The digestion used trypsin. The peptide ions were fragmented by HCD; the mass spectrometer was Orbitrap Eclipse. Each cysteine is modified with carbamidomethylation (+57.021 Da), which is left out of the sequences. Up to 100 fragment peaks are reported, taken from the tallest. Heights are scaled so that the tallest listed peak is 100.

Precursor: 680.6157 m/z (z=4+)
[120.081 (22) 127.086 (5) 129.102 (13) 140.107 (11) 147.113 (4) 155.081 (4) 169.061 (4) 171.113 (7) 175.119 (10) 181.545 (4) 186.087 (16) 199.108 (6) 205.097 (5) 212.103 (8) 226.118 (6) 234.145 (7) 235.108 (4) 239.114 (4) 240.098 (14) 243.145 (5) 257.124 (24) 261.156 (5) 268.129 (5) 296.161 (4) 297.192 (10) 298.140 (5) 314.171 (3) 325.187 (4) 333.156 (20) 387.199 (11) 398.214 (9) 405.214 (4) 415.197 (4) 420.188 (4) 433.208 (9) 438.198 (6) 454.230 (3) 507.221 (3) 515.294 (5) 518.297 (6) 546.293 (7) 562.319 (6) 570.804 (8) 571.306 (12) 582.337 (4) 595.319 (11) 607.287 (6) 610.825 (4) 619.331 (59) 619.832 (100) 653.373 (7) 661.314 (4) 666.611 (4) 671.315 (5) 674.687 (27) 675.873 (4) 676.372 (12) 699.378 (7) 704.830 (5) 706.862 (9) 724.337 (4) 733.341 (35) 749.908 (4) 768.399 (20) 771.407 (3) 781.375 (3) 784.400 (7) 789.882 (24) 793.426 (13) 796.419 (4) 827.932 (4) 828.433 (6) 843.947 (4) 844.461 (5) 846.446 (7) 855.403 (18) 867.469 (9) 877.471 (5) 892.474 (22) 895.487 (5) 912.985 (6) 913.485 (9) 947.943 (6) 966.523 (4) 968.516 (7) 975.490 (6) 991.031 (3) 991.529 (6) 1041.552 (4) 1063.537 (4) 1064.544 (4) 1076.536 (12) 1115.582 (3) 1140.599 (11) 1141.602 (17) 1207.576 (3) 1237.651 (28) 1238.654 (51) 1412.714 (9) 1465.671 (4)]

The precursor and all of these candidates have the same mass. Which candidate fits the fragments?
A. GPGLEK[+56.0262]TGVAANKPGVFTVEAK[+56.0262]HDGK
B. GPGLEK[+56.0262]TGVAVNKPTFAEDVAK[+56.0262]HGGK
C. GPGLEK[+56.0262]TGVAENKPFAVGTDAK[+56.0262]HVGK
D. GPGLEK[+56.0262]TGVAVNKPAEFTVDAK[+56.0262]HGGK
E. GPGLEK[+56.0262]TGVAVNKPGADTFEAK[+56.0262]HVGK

D, sequence GPGLEK[+56.0262]TGVAVNKPAEFTVDAK[+56.0262]HGGK.

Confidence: 0.90
Assignments: immonium F at 120.08; y7 at 768.40; y1-H2O at 129.10; a4 at 297.19; y17++ isotope at 913.49; y8 at 867.47; y13 at 1412.71; y4 at 398.21; y13++ at 706.86; b3 at 212.10; y9 at 968.52; y6 at 653.37; y15++ isotope at 828.43; y19++ isotope at 991.53; y17++ at 912.99; y16++ at 877.47; y3 at 261.16; a2 at 127.09; y3-H2O at 243.15; b9 at 895.49; b4 at 325.19; y5 at 582.34; y15++ at 827.93; b8 at 796.42; y1 at 147.11; b10 at 966.52; b2 at 155.08; y20++ at 1041.55; y19++ at 991.03; y10 at 1115.58; b5 at 454.23